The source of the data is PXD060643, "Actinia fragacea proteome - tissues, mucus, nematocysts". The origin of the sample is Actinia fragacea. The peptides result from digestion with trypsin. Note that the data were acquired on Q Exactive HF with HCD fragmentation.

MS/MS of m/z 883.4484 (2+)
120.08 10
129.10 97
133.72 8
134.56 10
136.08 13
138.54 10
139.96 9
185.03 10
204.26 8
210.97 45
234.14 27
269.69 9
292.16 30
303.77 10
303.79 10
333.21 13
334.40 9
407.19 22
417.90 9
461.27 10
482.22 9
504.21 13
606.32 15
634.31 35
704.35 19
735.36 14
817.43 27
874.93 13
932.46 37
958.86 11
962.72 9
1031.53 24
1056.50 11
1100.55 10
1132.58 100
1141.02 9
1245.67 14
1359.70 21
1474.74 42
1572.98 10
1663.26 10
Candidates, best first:
#1 YKDNITVDLENQVSK 99%
Molecular formula: C76H124N20O28
Calculated monoisotopic mass: 1764.8894 Da
Mass error: -4.0 ppm
Share of listed intensity explained: 70%
Bond coverage: 11 of 14
Matched peaks:
129.10  y1-H2O
136.08  imm Y
234.14  y2
292.16  b2
333.21  y3
407.19  b3
461.27  y4
504.21  b4-NH3
634.31  b5
704.35  y6
735.36  b6
817.43  y7
874.93  p-NH3^2
932.46  y8
1031.53  y9
1132.58  y10
1245.67  y11
1359.70  y12
1474.74  y13